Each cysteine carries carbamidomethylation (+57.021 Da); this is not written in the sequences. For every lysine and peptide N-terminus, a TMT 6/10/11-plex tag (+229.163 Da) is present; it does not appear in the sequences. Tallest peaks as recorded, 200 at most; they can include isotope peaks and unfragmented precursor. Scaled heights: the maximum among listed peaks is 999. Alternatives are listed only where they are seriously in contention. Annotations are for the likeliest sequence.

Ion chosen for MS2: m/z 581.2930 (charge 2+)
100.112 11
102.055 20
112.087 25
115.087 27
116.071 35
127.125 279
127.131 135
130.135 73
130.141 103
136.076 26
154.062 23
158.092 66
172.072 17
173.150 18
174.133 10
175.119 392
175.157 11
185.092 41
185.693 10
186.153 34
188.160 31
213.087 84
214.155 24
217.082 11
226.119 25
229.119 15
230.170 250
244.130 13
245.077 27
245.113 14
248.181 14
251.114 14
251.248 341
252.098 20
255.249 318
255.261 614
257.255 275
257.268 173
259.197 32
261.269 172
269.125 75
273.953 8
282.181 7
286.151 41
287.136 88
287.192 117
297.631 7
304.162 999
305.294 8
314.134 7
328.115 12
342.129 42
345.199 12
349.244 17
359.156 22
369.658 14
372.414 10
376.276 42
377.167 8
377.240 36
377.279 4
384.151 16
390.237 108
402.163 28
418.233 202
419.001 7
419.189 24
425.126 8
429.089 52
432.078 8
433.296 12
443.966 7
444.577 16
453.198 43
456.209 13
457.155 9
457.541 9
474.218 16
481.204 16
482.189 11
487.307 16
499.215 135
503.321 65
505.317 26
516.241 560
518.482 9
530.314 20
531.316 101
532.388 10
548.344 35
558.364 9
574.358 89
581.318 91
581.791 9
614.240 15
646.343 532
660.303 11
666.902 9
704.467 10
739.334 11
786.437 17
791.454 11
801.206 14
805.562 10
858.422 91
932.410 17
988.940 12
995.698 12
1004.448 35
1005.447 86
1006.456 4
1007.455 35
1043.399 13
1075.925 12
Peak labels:
304.162: y2+
516.241: y4+
646.343: b4+
175.119: y1+
127.125: tag reporter
230.170: intact tag
418.233: b2+
499.215: y4-NH3+
127.131: tag reporter
287.192: b1+
390.237: a2+
130.141: tag reporter
531.316: b3+
858.422: b6+
287.136: y2-NH3+
213.087: int. DP
130.135: tag reporter
158.092: y1-NH3+
503.321: a3+
342.129: int. PDE
185.092: int. DP-CO
286.151: y2-H2O+
259.197: a1+
402.163: y3-NH3+
245.077: int. DE
112.087: imm. R-NH3
419.189: y3+
102.055: imm. E
614.240: y5-NH3+
229.119: int. LD
328.115: int. DPD
217.082: int. DE-CO
457.155: int. DPDE
Match: GMLDPDER (prob. 0.99)
Formula: C45[13C]4H81N12[15N]O17S; Mass error: +1.4 ppm; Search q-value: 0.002; Taxon: Cyprinodon variegatus; Cleavage: one end was not made by the enzyme; Stretches of unproven order: none

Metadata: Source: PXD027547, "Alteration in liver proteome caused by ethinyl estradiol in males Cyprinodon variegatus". In terms of species, the sample is from Cyprinodon variegatus. Sample details: run type: fraction series; material: liver; sex: male; TMT mix: 5 ethinyl estradiol 100 ng/L pools and 5 solvent control (DMSO) pools; time: 7 days exposure. The protein sample was treated with trypsin for digestion. MS instrument: LTQ Orbitrap Elite.